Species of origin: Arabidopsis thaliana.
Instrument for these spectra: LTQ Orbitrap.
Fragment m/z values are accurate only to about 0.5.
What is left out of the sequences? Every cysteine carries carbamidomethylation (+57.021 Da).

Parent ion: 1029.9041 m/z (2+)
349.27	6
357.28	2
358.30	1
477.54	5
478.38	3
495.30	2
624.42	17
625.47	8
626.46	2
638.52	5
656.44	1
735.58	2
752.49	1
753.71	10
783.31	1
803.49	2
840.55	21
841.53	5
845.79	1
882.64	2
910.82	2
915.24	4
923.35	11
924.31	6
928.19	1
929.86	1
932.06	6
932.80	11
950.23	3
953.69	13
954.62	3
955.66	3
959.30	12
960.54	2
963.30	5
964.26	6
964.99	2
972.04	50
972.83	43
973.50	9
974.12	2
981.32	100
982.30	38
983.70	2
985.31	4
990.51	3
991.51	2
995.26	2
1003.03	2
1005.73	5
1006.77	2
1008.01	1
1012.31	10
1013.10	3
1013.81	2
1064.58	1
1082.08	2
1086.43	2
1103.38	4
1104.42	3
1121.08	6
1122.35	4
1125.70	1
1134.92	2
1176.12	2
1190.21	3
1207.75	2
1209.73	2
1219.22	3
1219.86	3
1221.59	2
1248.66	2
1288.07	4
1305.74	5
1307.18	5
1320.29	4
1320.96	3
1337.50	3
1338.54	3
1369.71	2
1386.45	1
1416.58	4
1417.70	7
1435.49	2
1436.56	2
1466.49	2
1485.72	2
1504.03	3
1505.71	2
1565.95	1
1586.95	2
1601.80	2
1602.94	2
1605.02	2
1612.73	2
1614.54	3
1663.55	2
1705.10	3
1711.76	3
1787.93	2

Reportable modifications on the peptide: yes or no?
Yes. Present: phosphorylation on S5 and phosphorylation on S8.

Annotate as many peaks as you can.
349.27 y3 | 624.42 y5 | 656.44 b6-H3PO4 | 753.71 y6 | 840.55 y7 | 841.53 y7 iso1 | 953.69 y8 | 954.62 y8 iso1 | 981.32 p-H3PO4^2 | 1207.75 y11-H3PO4 | 1305.74 y11

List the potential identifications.
VQETS[Phospho]EGS[Phospho]QLSEFQSSR (90%); alternatively VQET[Phospho]SEGS[Phospho]QLSEFQSSR (5%)
The fragments leave the site open.

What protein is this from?
Protein CROWDED NUCLEI 2 (CRWN2, Q9SAF6), residues 901 to 917.